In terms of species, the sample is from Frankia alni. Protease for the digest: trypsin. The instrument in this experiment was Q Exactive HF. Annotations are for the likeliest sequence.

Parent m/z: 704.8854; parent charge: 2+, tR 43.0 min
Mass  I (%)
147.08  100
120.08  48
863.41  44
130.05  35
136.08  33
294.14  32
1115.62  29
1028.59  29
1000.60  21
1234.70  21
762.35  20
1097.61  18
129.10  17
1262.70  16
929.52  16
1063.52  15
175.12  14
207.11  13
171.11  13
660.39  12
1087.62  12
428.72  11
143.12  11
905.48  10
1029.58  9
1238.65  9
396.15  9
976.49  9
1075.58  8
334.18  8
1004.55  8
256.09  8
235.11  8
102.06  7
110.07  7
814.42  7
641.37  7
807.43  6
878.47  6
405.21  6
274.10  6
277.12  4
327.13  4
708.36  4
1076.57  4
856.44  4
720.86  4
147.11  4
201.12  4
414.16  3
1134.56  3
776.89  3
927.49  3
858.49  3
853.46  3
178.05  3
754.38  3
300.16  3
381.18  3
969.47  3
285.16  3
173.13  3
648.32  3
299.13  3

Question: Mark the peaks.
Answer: 147.08 -> y1 +Q | 294.14 -> y2 +F | 381.18 -> y3 +S | 905.48 -> y8 | 1004.55 -> y9 +V | 1075.58 -> y10 +A | 1238.65 -> y11 +Y | 171.11 -> b2 +VA | 334.18 -> b3 +Y | 405.21 -> b4 +A | 660.39 -> b6 +VR | 858.49 -> b8 +PT | 929.52 -> b9 +A | 1028.59 -> b10 +V | 1115.62 -> b11 +S | 1262.70 -> b12 +F | 130.05 -> y1-NH3 | 277.12 -> y2-NH3 | 1097.61 -> b11-H2O | 143.12 -> a2 | 1000.60 -> a10 | 1087.62 -> a11 | 1234.70 -> a12 | 207.11 -> int(AY-CO) | 235.11 -> int(AY) | 120.08 -> Imm-F | 136.08 -> Imm-Y

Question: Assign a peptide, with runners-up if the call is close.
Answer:
1. VAYAVRPTAVSFQ | 99%

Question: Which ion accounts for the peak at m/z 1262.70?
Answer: At m/z 1262.70: b12, corresponding to the first 12 residues (VAYAVRPTAVSF), charge 1+.

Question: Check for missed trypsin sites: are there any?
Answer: Zero.

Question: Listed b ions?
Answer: b2, b3, b4, b6, b8, b9, b10, b11 and b12.

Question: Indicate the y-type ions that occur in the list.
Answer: y1, y2, y3, y8, y9, y10 and y11.